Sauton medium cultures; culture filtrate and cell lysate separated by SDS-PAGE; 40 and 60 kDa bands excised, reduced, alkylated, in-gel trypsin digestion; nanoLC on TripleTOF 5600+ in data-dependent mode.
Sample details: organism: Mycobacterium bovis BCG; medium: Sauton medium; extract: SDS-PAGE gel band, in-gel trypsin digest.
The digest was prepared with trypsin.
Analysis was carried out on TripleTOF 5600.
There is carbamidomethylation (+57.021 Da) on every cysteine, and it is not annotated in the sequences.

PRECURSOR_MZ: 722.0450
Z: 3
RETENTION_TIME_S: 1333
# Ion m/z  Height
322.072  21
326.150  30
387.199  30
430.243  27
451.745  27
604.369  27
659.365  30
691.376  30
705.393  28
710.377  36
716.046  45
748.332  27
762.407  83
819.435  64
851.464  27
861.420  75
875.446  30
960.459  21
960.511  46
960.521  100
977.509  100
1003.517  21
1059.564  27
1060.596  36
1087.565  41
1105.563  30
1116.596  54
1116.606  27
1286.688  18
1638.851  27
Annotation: 705.393 y7, 762.407 y8 +G, 819.435 y9 +G, 977.509 y11 +GT, 1105.563 y13 +GA, 748.332 b6, 861.420 b7 +I, 960.511 b8 +V, 1059.564 b9 +V, 1116.596 b10 +G, 451.745 y10-18^2+, 960.459 y11-17, 1087.565 y13-18, 1286.688 y15-17, 716.046 precursor-18^3+
Best match: HPTPEWIVVGAGTGGTSATIGR (confidence 0.90)
Modifications: none
Chemical formula: C95H150N28O30
Calculated mass: 2163.1073 Da
Precursor mass error: +2.7 ppm
Share of listed intensity explained: 58%
Cleavages seen: 9 of 21
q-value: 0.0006
Order taken from the database: H1-W6, G12-T13, T16-R22